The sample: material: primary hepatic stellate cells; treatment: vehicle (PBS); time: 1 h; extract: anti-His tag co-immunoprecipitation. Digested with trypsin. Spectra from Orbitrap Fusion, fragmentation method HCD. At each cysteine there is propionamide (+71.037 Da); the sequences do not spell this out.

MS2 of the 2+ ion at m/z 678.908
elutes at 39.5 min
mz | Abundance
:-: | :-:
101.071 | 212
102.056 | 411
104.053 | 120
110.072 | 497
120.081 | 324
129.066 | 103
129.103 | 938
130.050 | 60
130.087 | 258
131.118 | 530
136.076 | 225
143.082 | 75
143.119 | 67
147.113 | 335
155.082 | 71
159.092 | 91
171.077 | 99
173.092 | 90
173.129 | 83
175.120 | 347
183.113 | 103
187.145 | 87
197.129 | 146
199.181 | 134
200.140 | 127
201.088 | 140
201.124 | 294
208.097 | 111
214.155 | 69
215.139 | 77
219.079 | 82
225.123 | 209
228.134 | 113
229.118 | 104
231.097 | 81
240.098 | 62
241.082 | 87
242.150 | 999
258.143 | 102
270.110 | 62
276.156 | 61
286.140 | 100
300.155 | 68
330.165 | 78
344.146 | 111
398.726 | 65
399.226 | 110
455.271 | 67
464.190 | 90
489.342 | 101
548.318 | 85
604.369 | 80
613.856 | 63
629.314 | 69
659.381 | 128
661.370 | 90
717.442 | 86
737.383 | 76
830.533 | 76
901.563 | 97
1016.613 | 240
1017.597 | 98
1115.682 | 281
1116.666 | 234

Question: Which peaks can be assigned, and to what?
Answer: 147.113 = y1, 489.342 = y4, 604.369 = y5, 717.442 = y6, 830.533 = y7, 901.563 = y8, 1016.613 = y9, 1115.682 = y10, 242.150 = b2, 129.103 = y1-H2O, 130.087 = y1-NH3, 613.856 = y11-NH3²⁺, 225.123 = b2-NH3, 214.155 = a2, 286.140 = int. VDA, 300.155 = int. DAL, 330.165 = int. IDT, 399.226 = int. VDAL, 101.071 = immonium Q

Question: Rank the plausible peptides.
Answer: LQVDALIDTIKK
Conf.: 90%

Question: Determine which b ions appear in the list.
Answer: b2.

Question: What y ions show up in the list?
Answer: y1, y4, y5, y6, y7, y8, y9 and y10.

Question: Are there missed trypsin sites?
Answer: Missed cleavage count: 1; located after K11.